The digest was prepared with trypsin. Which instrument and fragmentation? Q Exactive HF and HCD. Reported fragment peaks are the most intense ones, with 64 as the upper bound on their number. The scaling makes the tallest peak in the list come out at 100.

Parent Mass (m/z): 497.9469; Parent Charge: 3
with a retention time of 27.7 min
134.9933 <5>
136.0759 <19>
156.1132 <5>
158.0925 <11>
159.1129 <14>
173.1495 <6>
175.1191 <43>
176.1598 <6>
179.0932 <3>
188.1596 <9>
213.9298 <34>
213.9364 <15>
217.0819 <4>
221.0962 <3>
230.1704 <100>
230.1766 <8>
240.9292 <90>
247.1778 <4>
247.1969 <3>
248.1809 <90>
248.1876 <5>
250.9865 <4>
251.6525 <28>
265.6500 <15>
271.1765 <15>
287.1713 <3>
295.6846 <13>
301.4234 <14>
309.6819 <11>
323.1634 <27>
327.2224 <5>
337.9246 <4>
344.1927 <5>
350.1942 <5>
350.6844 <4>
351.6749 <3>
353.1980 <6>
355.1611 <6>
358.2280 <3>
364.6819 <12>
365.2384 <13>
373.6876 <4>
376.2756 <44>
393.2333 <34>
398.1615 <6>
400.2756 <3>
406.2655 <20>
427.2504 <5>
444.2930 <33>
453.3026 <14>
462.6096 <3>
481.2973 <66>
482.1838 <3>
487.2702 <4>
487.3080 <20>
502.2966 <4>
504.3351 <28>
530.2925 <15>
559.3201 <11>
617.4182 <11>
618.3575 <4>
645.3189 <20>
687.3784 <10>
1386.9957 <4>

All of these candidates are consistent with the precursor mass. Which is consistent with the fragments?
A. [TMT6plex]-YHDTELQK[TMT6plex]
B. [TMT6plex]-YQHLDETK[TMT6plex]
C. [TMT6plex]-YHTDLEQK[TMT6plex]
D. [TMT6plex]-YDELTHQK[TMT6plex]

Option A, [TMT6plex]-YHDTELQK[TMT6plex]. Totals of matched b and y ions: 9 for A, 2 for B, 6 for C and 3 for D.

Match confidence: almost certain
Fragment matches:
- 230.17: intact tag
- 376.28: y1
- 393.23: b1
- 504.34: y2
- 323.16: b3(2+)
- 487.31: y2-NH3
- 645.32: b3
- 136.08: immonium Y
- 530.29: b2
- 265.65: b2(2+)
- 365.24: a1
- 364.68: b4-H2O(2+)
- 617.42: y3
- 373.69: b4(2+)
- 502.30: a2